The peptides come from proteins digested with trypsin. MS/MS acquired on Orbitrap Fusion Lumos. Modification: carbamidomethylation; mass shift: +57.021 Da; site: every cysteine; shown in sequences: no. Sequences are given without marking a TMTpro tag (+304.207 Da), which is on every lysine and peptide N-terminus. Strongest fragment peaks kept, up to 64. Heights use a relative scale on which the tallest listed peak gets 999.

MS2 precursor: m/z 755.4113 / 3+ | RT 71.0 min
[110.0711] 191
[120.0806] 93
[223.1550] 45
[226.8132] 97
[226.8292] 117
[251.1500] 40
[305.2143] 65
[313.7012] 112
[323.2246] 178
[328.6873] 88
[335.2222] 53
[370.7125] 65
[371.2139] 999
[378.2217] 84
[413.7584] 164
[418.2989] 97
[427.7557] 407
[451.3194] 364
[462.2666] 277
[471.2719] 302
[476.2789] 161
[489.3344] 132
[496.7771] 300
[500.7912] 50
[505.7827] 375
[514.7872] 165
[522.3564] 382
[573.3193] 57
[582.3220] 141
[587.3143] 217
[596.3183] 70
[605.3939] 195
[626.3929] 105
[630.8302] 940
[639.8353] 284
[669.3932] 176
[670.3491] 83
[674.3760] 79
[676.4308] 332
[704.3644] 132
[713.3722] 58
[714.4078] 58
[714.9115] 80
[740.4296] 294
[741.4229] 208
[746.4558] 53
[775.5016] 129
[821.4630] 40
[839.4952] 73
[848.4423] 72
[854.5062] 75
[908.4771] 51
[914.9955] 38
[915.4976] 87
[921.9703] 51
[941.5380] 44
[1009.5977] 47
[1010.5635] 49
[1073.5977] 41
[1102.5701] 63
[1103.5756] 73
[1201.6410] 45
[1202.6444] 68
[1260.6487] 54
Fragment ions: y1 +K (451.32) | y2 +A (522.36) | y3 +M[Oxidation] (669.39) | y4 +A (740.43) | y5 +V (839.50) | y7 +SF (1073.60) | b1 +I (418.30) | b2 +A (489.33) | b3 +H (626.39) | b3^2+ (313.70) | b4 +D (741.42) | b4^2+ (371.21) | b5 +I (854.51) | b5^2+ (427.76) | b6 +S (941.54) | b6^2+ (471.27) | b7^2+ +S (514.79) | b8^2+ +Y (596.32) | b9^2+ +S (639.84) | b10^2+ +F (713.37) | y3-CH4SO (605.39) | y4-CH4SO (676.43) | y5-CH4SO (775.50) | y7-CH4SO (1009.60) | b6-H2O^2+ (462.27) | b7-H2O (1010.56) | b7-H2O^2+ (505.78) | b8-H2O^2+ (587.31) | b9-H2O (1260.65) | b9-H2O^2+ (630.83) | b10-H2O^2+ (704.36) | H immonium (110.07) | F immonium (120.08) | whole tag (305.21)
Best hit: IAHDISSYSFVAM[Oxidation]AK
Posterior probability: 0.99
Bond coverage: 14 of 14; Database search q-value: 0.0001